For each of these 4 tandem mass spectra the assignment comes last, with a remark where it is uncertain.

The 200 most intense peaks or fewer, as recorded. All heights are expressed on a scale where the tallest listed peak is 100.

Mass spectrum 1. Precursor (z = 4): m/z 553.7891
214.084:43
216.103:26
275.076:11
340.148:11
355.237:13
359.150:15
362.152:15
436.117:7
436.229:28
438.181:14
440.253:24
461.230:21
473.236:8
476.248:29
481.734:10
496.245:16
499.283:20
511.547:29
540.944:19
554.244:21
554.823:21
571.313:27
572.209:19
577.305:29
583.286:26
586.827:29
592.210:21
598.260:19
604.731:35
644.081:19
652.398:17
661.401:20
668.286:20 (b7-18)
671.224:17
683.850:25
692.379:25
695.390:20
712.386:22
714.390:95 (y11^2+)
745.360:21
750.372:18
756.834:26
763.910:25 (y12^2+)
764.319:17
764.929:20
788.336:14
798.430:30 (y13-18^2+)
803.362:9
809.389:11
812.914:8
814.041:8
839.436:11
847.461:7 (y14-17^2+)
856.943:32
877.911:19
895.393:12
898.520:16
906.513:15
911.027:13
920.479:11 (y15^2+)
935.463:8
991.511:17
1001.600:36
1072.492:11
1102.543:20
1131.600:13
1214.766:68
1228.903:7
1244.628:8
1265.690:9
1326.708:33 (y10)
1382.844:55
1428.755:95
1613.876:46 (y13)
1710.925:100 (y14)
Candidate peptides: {"VEGSEPSVTYYRLEEVAKR": "probable, 90%"}

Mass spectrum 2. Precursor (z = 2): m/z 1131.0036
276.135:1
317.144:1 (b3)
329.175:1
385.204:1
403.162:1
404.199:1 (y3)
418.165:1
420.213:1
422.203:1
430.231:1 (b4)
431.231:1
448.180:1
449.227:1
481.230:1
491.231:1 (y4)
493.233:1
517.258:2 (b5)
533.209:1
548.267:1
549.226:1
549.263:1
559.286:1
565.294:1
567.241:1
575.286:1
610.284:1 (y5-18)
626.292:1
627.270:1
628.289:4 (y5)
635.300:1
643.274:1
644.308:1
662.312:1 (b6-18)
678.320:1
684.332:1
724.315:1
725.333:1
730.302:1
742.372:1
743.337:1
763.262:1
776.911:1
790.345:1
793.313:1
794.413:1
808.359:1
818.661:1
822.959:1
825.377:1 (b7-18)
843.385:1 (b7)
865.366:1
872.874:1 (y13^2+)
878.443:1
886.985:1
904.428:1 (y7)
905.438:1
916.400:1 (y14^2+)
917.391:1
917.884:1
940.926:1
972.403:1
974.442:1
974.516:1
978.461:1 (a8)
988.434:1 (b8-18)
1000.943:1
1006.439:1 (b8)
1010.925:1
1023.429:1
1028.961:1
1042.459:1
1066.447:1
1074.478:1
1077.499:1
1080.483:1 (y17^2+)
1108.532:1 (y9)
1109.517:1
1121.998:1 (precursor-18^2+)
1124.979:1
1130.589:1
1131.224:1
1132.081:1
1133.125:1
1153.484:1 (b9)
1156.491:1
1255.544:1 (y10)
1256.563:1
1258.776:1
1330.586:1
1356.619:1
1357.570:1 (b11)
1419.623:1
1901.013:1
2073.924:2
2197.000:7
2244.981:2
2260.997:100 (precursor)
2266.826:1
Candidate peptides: {"TSQLSYYYM(ox)GFYIHSC(cam)PK": "uncertain, 60%"}

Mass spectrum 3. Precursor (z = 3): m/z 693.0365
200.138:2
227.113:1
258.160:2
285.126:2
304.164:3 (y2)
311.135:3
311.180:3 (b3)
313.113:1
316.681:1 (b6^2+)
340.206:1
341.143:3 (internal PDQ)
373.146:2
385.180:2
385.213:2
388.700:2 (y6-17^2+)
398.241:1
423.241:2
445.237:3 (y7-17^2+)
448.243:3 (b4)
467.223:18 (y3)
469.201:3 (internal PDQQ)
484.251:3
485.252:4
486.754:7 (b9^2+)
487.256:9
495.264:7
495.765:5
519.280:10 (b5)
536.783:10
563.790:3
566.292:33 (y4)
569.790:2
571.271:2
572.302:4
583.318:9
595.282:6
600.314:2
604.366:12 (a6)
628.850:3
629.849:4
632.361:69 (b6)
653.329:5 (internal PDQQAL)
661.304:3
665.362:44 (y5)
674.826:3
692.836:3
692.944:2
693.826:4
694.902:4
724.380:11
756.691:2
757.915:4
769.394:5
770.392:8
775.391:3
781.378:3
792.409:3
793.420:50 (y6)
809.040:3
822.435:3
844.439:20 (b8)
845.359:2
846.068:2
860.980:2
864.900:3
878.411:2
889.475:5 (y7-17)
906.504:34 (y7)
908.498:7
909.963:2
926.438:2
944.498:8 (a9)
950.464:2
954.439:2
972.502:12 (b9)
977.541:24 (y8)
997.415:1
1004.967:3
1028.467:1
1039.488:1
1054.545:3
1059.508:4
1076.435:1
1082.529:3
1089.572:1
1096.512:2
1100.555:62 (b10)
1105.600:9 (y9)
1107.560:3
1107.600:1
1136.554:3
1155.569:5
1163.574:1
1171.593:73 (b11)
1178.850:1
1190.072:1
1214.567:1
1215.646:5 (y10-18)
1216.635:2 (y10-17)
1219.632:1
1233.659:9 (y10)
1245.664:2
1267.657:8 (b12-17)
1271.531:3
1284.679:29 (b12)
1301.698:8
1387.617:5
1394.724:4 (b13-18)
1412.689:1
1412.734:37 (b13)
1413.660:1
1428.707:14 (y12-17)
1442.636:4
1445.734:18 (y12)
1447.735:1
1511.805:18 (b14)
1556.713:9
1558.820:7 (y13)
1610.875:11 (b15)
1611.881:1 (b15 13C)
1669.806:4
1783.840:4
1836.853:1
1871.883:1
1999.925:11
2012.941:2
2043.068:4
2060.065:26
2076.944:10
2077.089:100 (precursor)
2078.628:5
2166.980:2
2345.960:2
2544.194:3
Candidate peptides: {"RPGHALPDQQALQVVYER": "secure, 99%"}

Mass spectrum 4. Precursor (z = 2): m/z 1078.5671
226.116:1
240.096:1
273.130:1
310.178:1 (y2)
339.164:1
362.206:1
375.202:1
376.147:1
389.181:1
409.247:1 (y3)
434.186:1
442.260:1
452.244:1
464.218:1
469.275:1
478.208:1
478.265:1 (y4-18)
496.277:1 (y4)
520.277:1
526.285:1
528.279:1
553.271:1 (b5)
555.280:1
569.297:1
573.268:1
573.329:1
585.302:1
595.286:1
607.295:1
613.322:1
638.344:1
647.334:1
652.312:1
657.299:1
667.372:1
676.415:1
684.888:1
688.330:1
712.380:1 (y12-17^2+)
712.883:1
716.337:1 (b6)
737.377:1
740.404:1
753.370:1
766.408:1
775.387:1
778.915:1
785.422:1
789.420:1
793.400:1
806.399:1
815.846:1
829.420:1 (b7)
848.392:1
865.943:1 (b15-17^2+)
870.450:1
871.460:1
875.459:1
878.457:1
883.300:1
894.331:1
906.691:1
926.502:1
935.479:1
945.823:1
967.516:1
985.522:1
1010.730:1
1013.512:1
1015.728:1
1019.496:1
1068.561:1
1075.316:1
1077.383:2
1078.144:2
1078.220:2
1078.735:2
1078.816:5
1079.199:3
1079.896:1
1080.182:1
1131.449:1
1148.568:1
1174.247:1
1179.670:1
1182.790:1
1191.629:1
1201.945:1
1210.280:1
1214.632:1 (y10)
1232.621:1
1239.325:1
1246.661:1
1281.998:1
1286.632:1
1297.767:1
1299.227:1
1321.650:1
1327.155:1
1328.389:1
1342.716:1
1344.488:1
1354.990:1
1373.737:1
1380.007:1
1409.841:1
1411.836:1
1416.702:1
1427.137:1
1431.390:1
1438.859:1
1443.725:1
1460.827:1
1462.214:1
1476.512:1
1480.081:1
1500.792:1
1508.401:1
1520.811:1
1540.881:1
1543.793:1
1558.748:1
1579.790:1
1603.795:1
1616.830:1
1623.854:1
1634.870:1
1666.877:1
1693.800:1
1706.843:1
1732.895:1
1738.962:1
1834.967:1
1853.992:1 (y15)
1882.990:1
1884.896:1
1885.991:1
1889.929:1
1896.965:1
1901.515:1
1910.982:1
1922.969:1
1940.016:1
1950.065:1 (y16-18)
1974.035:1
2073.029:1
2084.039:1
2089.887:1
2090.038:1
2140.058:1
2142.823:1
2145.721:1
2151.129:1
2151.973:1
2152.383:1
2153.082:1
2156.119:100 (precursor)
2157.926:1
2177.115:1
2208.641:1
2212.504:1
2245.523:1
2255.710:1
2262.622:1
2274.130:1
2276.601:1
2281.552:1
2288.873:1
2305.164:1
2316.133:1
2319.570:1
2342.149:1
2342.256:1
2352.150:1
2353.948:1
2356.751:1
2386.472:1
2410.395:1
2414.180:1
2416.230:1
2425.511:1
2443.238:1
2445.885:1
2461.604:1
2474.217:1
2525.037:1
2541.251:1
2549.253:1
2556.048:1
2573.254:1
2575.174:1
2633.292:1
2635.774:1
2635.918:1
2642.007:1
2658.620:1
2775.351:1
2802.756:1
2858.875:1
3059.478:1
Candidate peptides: {"TSNLHYLLFTILEDSVYK": "uncertain, 60%"}

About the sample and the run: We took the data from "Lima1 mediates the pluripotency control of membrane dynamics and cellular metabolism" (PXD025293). The sample under study is from Mus musculus. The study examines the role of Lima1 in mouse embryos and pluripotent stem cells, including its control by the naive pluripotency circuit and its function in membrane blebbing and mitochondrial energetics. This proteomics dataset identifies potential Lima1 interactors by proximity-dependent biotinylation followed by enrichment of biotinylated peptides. The protease here was trypsin. Spectra were acquired on timsTOF Pro. Multiply charged fragments may be listed at their singly charged m/z, since the data were charge-deconvoluted.